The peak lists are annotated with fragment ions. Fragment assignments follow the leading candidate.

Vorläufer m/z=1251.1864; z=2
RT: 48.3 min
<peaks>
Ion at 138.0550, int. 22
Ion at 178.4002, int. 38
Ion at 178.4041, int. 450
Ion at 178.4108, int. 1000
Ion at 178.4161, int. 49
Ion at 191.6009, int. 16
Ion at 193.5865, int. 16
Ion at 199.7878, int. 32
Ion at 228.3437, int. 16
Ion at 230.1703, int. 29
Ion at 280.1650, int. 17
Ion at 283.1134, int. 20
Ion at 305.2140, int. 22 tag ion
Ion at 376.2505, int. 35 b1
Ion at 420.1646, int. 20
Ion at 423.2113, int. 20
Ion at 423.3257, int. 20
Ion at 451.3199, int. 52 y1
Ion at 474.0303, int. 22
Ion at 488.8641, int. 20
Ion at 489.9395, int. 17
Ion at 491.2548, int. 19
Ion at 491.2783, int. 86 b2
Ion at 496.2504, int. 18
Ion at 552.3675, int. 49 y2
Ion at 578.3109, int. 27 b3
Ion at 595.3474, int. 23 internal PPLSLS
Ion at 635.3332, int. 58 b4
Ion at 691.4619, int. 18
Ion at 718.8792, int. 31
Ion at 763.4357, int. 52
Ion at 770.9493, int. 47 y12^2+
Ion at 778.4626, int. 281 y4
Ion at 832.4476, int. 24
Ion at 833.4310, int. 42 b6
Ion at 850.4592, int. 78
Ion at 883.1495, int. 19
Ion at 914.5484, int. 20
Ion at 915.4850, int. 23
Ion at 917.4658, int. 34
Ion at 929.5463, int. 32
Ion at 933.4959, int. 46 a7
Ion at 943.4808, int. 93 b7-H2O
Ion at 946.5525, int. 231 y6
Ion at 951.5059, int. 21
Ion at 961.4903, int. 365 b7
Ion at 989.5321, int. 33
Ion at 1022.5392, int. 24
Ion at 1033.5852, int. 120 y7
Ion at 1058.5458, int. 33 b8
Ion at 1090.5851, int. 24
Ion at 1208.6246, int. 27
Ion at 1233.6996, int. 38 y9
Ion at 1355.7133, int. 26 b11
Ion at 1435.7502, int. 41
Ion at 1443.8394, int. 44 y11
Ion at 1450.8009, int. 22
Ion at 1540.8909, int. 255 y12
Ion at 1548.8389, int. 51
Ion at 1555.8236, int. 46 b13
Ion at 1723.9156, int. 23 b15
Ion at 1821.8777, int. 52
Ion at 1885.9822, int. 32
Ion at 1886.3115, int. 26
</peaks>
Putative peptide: [+304.2071]-ADSGPTQPPLSLSPAPETK[+304.2071]
How sure: 99%
Modifications: a TMTpro tag on the N-terminus and a TMTpro tag on K19
Mass error: -3.5 ppm
Bonds covered: 14 of 18
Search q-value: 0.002
From protein: Protein transport protein Sec16A (SEC16A, O15027)
Position in protein: 2071-2089
Protein's organism: Homo sapiens
Observed mass: 2500.358 Da
Stretches of unproven order: P5-T6, P9-L10, P14-A15, P16-E17

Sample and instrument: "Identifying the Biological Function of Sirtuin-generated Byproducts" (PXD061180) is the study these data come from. The sample was obtained from Homo sapiens. Sample details: strain: HCT116; material: cell lysate; extract: soluble fraction after 48-58 °C heat gradient; multiplexed treatments: water control, O-acetyl-ADP-ribose, ADP-ribose, nicotinamide, NAD, AMP (1 mM each). The protein sample was treated with trypsin for digestion. The spectra come from Orbitrap Fusion Lumos, and fragmentation was by HCD.